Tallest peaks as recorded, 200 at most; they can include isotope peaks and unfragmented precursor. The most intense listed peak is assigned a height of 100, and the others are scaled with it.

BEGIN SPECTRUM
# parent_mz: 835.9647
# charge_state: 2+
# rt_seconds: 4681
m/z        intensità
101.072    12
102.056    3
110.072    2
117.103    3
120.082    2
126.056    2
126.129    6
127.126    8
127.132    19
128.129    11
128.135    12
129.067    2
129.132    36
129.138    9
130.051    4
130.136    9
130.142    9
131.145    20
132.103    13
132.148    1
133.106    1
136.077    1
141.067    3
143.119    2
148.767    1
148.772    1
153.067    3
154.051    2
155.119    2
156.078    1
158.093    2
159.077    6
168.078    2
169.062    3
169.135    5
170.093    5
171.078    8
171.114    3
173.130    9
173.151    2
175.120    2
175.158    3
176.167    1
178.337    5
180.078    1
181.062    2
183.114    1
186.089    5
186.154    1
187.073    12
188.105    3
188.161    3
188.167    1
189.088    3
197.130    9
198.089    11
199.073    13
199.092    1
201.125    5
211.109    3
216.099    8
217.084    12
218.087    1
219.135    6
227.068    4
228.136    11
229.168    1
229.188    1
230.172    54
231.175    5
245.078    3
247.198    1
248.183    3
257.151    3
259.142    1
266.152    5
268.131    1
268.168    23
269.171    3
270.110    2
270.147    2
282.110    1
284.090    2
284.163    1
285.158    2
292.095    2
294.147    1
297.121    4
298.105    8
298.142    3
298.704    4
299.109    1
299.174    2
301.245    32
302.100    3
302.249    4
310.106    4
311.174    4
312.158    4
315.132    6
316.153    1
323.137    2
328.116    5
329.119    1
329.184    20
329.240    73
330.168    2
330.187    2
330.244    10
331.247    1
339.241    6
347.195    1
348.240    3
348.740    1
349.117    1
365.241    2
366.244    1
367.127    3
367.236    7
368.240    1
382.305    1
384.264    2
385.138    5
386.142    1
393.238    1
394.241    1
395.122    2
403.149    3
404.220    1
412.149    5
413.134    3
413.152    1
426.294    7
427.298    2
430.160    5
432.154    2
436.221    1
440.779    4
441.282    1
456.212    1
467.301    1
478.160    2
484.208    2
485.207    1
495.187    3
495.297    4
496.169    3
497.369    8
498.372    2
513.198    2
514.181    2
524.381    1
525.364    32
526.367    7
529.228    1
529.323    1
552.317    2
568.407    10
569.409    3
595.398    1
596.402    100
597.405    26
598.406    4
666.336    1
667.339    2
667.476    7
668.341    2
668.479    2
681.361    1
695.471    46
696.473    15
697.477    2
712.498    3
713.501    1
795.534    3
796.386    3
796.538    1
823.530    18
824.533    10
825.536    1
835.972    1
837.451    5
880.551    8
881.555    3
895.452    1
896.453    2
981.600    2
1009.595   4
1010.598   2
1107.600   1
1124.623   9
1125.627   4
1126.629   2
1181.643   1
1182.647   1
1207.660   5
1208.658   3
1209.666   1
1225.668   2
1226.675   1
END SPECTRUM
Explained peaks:
y1 +L	132.10
y2 +S	219.14
y3 +Q	347.20
b1 +[TMT6plex]-V	329.24
b2 +P	426.29
b3 +V	525.36
b4 +A	596.40
b5 +V	695.47
b6 +Q	823.53
b7 +G	880.55
b8 +E	1009.60
b9 +D	1124.62
b10 +T	1225.67
y2-H2O	201.13
y3-H2O	329.18
y3-NH3	330.17
b9-NH3	1107.60
b10-H2O	1207.66
a1	301.25
a3	497.37
a4	568.41
a5	667.48
a6	795.53
a8	981.60
p 2+	835.97
internal VA-CO	143.12
internal QG-CO	158.09
internal GE-CO	159.08
internal GE-H2O	169.06
internal PV-CO	169.14
internal VA	171.11
internal QG	186.09
internal GE	187.07
internal QS-CO	188.11
internal DT-CO	189.09
internal PV	197.13
internal QS-H2O	198.09
internal DT-H2O	199.07
internal QS	216.10
internal DT	217.08
internal ED-H2O	227.07
internal VQ	228.14
internal ED	245.08
internal PVA	268.17
internal GED-H2O	284.09
internal VQG	285.16
internal QGE-H2O	297.12
internal DTV-H2O	298.14
internal AVQ	299.17
internal GED	302.10
internal QGE	315.13
internal DTV	316.15
internal PVAV	367.24
internal GEDT	403.15
internal QGED	430.16
internal PVAVQ	495.30
internal PVAVQG	552.32
Imm-Q	101.07
Imm-E	102.06
tag ion	230.17
reporter	126.13
reporter	127.13
reporter	127.13
reporter	128.13
reporter	128.14
reporter	129.13
reporter	129.14
reporter	130.14
reporter	130.14
reporter	131.15
reporter isotope	132.15
y1 isotope	133.11
internal QS-H2O isotope	199.09
internal DT isotope	218.09
tag ion isotope	231.18
internal PVA isotope	269.17
a1 isotope	302.25
y3-H2O isotope	330.19
b1 isotope	330.24
b1 2nd isotope	331.25
internal PVAV isotope	368.24
b2 isotope	427.30
a3 isotope	498.37
b3 isotope	526.37
a4 isotope	569.41
b4 isotope	597.41
b4 2nd isotope	598.41
a5 isotope	668.48
b5 isotope	696.47
b5 2nd isotope	697.48
a6 isotope	796.54
b6 isotope	824.53
b6 2nd isotope	825.54
b7 isotope	881.56
b8 isotope	1010.60
b9 isotope	1125.63
b9 2nd isotope	1126.63
b10-H2O isotope	1208.66
b10-H2O 2nd isotope	1209.67
b10 isotope	1226.68
Shortlist: {"[TMT6plex]-VPVAVQGEDTVQSL": "firm"}
Elemental formula: C70[13C]4H124N17[15N]O25
Mass error: +3.5 ppm
Bond coverage: 13 of 13
Protein: Complement C3 (C3, P01024)
Location: 387-400
Organism: Homo sapiens
Neutral mass: 1669.915 Da

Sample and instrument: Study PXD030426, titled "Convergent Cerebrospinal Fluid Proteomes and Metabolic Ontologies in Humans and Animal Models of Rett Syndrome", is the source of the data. Species listed for the study: Homo sapiens and Rattus norvegicus. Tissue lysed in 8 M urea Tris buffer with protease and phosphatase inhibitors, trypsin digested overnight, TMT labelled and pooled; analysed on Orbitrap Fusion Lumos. Proteins were digested with trypsin. Recorded with HCD fragmentation (instrument: Orbitrap Fusion Lumos).